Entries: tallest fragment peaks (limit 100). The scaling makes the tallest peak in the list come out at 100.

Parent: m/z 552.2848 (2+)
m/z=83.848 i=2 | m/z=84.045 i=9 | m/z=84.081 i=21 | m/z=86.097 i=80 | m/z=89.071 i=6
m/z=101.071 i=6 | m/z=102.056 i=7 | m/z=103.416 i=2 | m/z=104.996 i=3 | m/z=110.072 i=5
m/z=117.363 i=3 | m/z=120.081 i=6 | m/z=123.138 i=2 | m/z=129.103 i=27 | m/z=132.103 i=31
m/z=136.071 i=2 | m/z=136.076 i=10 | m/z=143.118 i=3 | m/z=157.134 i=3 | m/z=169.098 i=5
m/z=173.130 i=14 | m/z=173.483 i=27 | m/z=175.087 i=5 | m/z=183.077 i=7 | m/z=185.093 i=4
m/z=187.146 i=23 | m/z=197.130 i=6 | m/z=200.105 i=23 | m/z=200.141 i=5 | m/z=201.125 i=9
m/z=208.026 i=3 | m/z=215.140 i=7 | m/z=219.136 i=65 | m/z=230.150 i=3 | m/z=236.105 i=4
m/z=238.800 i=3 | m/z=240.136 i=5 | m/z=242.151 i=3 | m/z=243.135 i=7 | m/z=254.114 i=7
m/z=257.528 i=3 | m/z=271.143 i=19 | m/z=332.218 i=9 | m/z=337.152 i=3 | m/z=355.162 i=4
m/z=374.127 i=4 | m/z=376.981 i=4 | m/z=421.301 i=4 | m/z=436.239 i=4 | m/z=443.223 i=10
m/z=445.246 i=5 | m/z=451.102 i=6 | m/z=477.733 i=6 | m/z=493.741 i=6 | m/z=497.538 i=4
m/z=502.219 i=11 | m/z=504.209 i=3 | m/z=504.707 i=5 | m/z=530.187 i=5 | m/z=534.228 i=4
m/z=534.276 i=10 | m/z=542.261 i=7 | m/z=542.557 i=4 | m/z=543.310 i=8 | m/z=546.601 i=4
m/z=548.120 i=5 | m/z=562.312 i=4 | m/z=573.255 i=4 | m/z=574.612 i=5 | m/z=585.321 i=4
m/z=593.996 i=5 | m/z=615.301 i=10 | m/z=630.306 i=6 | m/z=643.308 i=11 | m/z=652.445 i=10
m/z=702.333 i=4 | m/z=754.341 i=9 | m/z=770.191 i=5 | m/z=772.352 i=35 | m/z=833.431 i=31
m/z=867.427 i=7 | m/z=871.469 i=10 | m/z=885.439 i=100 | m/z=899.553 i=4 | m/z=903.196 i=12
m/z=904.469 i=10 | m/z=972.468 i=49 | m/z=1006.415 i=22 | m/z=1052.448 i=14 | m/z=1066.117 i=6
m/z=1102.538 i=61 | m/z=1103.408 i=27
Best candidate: AQAPSSTEISL
Assignment confidence: confident
Modifications: none; Chemical formula: C46H78N12O19; Calculated mass: 1102.5506 Da; Intensity explained: 53%; Source protein: GPI inositol-deacylase (PGAP1, Q75T13); Position in protein: 539-549; Protein's organism: Homo sapiens; Neutral mass: 1102.555 Da; Residues whose order the peaks leave open: A1-Q2, P4-S6
Assignments: b(9) (885.439); imm(L/I) (86.097); y(2) (219.136); b(10) (972.468); b(8) (772.352); y(8) (833.431); y(1) (132.103); b(2) (200.105); b(3) (271.143); b(7) (643.308); PSSTE internal (502.219); y(9) (904.469); PSSTEI internal (615.301); y(2)-H2O (201.125); b(8)-H2O (754.341); y(3) (332.218); imm(E-H2O) (84.045); b(9)-H2O (867.427); b(6) (542.261); EI internal (243.135); EI-CO internal (215.140); imm(E) (102.056); b(3)-NH3 (254.114); b(2)-NH3 (183.077); imm(Q) (101.071); AP internal (169.098); y(5) (562.312); PS internal (185.093)

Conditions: Origin (species): Homo sapiens. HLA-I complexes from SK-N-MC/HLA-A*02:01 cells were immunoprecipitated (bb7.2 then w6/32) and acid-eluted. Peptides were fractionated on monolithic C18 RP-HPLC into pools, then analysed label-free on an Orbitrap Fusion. Recorded for this sample: run type: fraction series; strain: SK-N-MC expressing HLA-A*02:01; material: cells; health: Ewing sarcoma; treatment: untreated; extract: HLA class I peptides (bb7.2 immunoprecipitation); fraction: 7. Note that the peptides were measured with no protease digestion. The spectra were recorded on Orbitrap Fusion.